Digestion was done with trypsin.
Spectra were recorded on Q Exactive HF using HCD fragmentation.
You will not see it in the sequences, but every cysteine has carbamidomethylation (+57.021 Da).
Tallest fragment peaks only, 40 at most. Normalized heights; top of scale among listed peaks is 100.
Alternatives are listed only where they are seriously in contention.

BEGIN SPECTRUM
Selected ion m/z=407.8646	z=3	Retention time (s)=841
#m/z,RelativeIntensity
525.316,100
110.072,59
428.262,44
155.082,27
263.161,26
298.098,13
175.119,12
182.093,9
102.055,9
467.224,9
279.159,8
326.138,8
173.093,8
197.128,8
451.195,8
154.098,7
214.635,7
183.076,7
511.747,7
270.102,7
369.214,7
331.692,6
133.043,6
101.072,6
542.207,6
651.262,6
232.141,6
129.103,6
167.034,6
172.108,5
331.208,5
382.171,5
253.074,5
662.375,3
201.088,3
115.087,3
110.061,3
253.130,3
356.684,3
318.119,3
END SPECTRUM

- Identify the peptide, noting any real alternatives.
  QAAECHPPVGR [0.99]

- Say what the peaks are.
    101.072 a(1)
  102.055 immonium E
  110.072 immonium H
  133.043 immonium C(cam)
  172.108 a(2)
  173.093 int AE-CO
  175.119 y(1)
  182.093 b(2)-H2O
  183.076 b(2)-NH3
  197.128 int PV
  201.088 int AE
  214.635 y(4)^2
  232.141 y(2)
  253.130 b(3)-H2O
  263.161 y(5)^2
  270.102 int CH-CO
  298.098 int CH
  331.208 y(3)
  331.692 y(6)^2
  382.171 b(4)-H2O
  428.262 y(4)
  467.224 y(8)-H2O^2
  511.747 y(9)^2
  525.316 y(5)
  542.207 b(5)-H2O
  662.375 y(6)